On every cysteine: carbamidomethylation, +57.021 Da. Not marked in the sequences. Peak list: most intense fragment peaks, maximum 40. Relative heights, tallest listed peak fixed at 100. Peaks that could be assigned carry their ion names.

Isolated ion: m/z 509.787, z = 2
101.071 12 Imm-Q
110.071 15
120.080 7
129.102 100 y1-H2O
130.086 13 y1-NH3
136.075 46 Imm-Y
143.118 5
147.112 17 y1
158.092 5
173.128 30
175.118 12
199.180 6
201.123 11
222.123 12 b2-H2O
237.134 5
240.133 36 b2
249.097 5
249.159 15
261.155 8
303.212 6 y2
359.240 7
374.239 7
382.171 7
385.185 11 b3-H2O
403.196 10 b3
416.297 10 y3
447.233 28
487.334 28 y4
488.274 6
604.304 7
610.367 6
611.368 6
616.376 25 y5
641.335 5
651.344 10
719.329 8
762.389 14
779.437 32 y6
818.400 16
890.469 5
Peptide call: (pyro)-QKYEALRK [99%]
PTMs: cyclisation to pyroglutamate on the N-terminus | Molecular formula: C46H75N13O13 | Monoisotopic mass: 1017.5607 Da | Bond coverage: 6 of 7 | Source protein: Spliceosome-associated protein CWC27 homolog (CWC27, Q6UX04) | Residues: 365-372 | Organism: Homo sapiens | Precursor neutral mass: 1017.559 Da | Stretches of unproven order: Q1-K2

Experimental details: Sample origin: Homo sapiens. Conditions of this sample: run type: fraction series; strain: MHCC97H; material: cells; health: hepatocellular carcinoma; method: Q Exactive, data-dependent LC-MS/MS. Fragmented by HCD.